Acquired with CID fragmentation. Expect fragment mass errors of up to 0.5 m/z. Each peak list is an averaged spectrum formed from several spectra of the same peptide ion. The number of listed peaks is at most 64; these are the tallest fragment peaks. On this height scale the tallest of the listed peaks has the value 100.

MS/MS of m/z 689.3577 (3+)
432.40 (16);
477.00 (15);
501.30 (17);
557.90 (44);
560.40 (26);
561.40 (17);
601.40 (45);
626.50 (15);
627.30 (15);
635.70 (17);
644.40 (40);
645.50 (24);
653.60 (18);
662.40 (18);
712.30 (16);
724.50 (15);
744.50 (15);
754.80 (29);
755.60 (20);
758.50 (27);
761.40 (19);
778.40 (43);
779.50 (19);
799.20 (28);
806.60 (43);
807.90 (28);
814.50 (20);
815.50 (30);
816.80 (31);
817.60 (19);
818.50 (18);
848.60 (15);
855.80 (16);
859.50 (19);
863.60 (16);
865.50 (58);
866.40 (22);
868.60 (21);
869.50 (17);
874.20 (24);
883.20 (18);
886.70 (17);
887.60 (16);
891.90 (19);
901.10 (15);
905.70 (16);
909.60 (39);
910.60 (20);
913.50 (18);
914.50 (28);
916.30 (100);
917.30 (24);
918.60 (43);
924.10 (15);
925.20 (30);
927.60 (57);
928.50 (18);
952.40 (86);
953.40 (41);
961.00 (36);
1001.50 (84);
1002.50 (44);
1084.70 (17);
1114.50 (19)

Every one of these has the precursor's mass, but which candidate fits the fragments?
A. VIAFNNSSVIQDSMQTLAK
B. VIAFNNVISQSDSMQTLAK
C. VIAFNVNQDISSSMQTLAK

Option C: VIAFNVNQDISSSMQTLAK.

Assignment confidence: 99%
Annotated peaks: {"y4": 432.40, "y5 +Q": 560.40, "y7 +SM": 778.40, "y8 +S": 865.50, "y9 +S": 952.40, "y9²⁺": 477.00, "y16²⁺": 891.90, "y17²⁺ +A": 927.60, "b6": 644.40, "b7 +N": 758.50, "b9 +QD": 1001.50, "b9²⁺": 501.30, "b10²⁺ +I": 557.90, "b11²⁺ +S": 601.40, "b16²⁺": 868.60, "b17²⁺ +L": 925.20, "y14²⁺ or y7-NH3": 761.40, "y7+i": 779.50, "y8+i": 866.40, "y9+i": 953.40, "b9+i": 1002.50}